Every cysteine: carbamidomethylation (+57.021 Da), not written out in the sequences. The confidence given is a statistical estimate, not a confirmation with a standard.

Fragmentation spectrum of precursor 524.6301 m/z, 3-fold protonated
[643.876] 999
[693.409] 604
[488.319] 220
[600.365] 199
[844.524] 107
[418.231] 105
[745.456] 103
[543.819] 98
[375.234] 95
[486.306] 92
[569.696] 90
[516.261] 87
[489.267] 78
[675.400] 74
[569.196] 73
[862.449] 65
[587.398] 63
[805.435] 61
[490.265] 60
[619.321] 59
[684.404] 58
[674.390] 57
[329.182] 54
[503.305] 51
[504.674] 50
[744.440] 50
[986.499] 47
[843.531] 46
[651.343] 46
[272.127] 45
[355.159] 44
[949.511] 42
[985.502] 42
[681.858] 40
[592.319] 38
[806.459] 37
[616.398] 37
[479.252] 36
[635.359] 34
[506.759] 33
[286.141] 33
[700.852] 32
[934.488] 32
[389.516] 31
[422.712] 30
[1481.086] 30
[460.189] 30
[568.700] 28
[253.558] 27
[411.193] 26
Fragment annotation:
286.14,b3
355.16,b4-H2O
375.23,y3
486.31,y8²⁺
488.32,y4
543.82,y9²⁺
587.40,y5
600.37,y10²⁺
635.36,y11-NH3²⁺
643.88,y11²⁺
684.40,y12-H2O²⁺
693.41,y12²⁺
985.50,b9
986.50,b9 13C
Shortlist: {"GEVSLDRDLVLSLR": 0.99}
Molecular formula: C67H118N20O23 | Calculated mass: 1570.8679 Da | Precursor mass error: +0.4 ppm | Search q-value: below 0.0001 | Source protein: von Willebrand factor type A domain protein (MXAN_0776, Q1DE81) | Organism: Myxococcus xanthus

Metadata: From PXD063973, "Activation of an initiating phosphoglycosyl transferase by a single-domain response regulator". Origin (species): Myxococcus xanthus DK 1622. Conditions of this sample: strain: DK1622 background; material: cells. For digestion, trypsin was used. Mass spectrometer: Orbitrap Exploris 480. Fragmentation method: HCD.